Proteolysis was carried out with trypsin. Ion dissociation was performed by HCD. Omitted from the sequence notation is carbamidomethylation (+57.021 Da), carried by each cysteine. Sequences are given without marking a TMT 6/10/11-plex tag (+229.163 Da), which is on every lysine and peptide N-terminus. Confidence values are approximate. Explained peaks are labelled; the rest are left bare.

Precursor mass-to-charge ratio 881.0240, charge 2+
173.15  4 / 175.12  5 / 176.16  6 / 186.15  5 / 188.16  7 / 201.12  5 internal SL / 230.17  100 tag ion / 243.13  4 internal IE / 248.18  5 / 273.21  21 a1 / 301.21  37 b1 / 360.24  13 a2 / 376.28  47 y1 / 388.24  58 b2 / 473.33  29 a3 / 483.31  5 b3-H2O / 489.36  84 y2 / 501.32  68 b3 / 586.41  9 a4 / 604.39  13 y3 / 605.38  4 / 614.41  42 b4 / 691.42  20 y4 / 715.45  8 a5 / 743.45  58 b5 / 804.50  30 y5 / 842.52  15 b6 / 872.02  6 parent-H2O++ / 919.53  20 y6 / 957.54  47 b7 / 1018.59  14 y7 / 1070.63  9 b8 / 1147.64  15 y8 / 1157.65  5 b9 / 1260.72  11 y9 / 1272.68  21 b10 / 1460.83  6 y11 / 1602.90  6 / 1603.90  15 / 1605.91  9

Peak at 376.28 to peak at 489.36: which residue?
Taking the difference yields 113.08, in agreement with leucine or isoleucine (L/I), residue mass 113.08.

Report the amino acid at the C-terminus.
The residue is lysine (K).

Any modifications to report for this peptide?
No reportable modification.

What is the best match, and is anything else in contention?
ASLIEVDLSDLK (prob. 99%)